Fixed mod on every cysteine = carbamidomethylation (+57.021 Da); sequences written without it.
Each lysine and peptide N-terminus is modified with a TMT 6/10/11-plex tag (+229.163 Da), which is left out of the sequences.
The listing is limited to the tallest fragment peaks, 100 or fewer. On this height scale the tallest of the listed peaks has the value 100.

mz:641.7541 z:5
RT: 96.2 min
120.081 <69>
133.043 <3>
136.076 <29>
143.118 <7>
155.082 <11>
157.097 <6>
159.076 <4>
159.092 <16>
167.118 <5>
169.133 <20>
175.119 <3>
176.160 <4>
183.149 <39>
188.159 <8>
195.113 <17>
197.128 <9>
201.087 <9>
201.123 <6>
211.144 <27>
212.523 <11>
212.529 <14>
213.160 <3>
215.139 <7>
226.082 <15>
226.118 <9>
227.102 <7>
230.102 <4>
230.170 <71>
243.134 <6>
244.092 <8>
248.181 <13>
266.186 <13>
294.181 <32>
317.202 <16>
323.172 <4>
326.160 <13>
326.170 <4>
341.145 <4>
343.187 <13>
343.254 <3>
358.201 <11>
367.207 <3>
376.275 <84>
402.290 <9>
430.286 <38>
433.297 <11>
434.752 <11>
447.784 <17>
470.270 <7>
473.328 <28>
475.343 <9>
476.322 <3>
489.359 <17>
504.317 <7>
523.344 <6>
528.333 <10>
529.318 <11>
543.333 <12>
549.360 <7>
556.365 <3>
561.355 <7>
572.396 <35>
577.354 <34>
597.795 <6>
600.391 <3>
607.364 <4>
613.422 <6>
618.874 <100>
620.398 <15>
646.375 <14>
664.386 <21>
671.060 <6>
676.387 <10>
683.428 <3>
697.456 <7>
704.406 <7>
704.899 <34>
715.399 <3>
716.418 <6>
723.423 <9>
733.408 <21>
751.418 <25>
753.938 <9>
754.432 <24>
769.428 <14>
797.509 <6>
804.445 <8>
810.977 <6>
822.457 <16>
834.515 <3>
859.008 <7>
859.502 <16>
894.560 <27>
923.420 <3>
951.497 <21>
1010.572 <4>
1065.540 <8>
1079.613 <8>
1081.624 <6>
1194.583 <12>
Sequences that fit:
- SLFSSAENEPPVPLVGN[+0.9840]WRPPQPVK 0.99
Modifications: deamidation on N17 | Elemental formula: C142[13C]8H232N34[15N]2O41 | Error: -1.4 ppm | Intensity explained: 72% | Bonds covered: 20 of 24 | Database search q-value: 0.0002 | Source protein: Carbonic anhydrase 3 (Ca3, P16015) | Order not shown by the fragments: P10-V12, W18-R19, P21-Q22
Matched peaks: 618.874 (y8²⁺) | 376.275 (y1) | 230.170 (whole tag) | 120.081 (imm(F)) | 183.149 (PL-CO internal) | 430.286 (b2) | 572.396 (y3) | 704.899 (y10²⁺) | 577.354 (b3) | 294.181 (PPV internal) | 211.144 (PL internal) | 894.560 (y6) | 751.418 (b5) | 754.432 (y11²⁺) | 951.497 (b7) | 664.386 (b4) | 733.408 (b5-H2O) | 169.133 (PV-CO internal) | 195.113 (PP internal) | 447.784 (y6²⁺) | 859.502 (y13²⁺) | 159.092 (imm(W)) | 822.457 (b6) | 317.202 (b1) | 226.082 (EN-H2O internal) | 646.375 (b4-H2O) | 343.187 (WR internal) | 1194.583 (b9) | 676.387 (y9²⁺) | 226.118 (PQ internal) | 402.290 (a2) | 475.343 (y2) | 197.128 (PV internal) | 723.423 (a5) | 201.087 (AE internal) | 804.445 (b6-H2O) | 244.092 (EN internal) | 1065.540 (b8) | 470.270 (y10³⁺) | 549.360 (a3) | 504.317 (PPVPL internal) | 227.102 (EP internal) | 797.509 (y5) | 671.060 (y16³⁺) | 157.097 (VG internal) | 810.977 (y12²⁺) | 167.118 (PP-CO internal) | 323.172 (PPQ internal) | 159.076 (SA internal) | 341.145 (NEP internal) | 683.428 (y4-NH3) | 213.160 (LV internal)

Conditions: Sample from Mus musculus. Sample conditions: material: liver. Proteins were proteolysed with trypsin. Spectrometer: Q Exactive HF.